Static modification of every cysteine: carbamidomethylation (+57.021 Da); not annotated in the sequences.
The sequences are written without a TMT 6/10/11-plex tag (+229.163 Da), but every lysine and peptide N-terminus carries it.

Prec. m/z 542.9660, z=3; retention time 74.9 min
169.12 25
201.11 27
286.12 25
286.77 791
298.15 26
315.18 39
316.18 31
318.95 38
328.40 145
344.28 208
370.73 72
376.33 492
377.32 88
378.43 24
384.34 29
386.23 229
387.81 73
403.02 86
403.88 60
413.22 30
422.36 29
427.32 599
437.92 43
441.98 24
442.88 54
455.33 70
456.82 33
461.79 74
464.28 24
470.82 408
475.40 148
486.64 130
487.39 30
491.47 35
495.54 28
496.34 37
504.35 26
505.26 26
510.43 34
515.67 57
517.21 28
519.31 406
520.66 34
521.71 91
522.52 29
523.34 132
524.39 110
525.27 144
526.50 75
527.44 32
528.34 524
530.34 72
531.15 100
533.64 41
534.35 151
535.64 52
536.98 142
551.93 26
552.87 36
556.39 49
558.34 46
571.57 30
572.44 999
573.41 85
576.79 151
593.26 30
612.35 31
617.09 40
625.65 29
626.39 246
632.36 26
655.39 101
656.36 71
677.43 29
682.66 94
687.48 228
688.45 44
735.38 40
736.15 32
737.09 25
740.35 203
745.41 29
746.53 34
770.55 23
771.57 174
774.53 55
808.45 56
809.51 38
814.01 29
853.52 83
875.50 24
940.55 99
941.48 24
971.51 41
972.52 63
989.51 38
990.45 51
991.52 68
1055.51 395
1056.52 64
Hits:
1) AYEM(ox)LSDPVK (very strong)
Calculated monoisotopic mass: 1625.8740 Da | Precursor error: +1.3 ppm | Explained intensity: 62% | Species: Homo sapiens | Observed mass: 1625.876 Da
Identified fragments: 286.77 y3++ | 344.28 y4++ | 376.33 y1 | 377.32 y1 isotope | 387.81 y5++ | 427.32 b5++ | 464.28 b2 | 470.82 b6++ | 475.40 y2 | 519.31 b7-H2O++ | 528.34 b7++ | 536.98 precursor-H2O+++ | 572.44 y3 | 573.41 y3 isotope | 576.79 b8++ | 593.26 b3 | 626.39 b9++ | 687.48 y4 | 688.45 y4 isotope | 740.35 b4 | 774.53 y5 | 853.52 b5 | 940.55 b6 | 941.48 b6 isotope | 1055.51 b7 | 1056.52 b7 isotope

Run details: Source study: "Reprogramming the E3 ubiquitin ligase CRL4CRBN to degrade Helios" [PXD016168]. Sample origin: Homo sapiens. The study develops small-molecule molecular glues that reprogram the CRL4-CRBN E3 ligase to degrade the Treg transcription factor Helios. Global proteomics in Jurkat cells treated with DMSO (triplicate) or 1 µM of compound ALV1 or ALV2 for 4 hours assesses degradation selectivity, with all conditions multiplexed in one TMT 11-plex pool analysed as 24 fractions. Conditions of this sample: run type: fraction series; strain: Jurkat; material: cells; health: T-cell acute lymphoblastic leukemia cell line; time: 4 hours; tmt channels: vehicle (DMSO) x3, ALV1 1 µM, ALV2 1 µM; fraction: 8. Proteolytic enzyme: trypsin. Note that the data were acquired on Orbitrap Fusion Lumos with CID fragmentation. The fragment scans are low resolution (about ±0.5 m/z).